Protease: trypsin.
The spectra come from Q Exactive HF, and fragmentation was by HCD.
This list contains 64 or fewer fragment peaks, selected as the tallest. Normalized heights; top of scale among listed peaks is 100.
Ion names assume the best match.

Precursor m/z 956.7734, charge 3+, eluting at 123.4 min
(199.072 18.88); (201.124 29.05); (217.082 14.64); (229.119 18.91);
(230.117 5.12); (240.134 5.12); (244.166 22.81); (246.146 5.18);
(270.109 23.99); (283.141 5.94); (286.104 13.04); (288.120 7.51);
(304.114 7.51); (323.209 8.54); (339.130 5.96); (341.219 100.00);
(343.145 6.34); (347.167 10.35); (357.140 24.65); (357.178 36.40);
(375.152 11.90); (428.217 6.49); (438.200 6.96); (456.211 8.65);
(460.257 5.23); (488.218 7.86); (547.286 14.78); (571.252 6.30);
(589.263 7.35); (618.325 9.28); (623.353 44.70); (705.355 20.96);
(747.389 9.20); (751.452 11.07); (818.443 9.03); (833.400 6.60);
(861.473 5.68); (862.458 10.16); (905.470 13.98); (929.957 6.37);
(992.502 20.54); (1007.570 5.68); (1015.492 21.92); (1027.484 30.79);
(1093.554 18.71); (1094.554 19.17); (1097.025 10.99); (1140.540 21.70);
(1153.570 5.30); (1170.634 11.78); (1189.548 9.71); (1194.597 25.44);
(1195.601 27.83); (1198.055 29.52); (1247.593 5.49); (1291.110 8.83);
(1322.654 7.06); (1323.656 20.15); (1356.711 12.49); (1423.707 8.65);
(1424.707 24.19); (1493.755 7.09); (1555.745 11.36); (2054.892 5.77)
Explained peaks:
- y2 +PK, 244.166
- y3 +P, 341.219
- y6 +PGQ, 623.353
- y7 +K, 751.452
- y9 +QQ, 1007.570
- y10 +Y, 1170.634
- y11 +W, 1356.711
- y12++ +H, 747.389
- y15++ +SFM, 929.957
- y17++ +GN, 1015.492
- y18++ +Y, 1097.025
- y19++ +S, 1140.540
- y20++ +D, 1198.055
- y21++ +V, 1247.593
- y22++ +S, 1291.110
- b3 +ASE, 288.120
- b4 +S, 375.152
- y3-H2O, 323.209
- y20-NH3++, 1189.548
- b3-H2O, 270.109
- b4-H2O, 357.140
- b5-H2O, 456.211
- int(SE-H2O), 199.072
- int(SE), 217.082
- int(PGQ), 283.141
- int(SES-H2O), 286.104
- int(SES), 304.114
Putative peptide: ASESVDSYGNSFMHWYQQKPGQPPK
Match probability: 99%
Error: +0.4 ppm; Matched intensity: 50%; Backbone bonds with an ion: 15 of 24; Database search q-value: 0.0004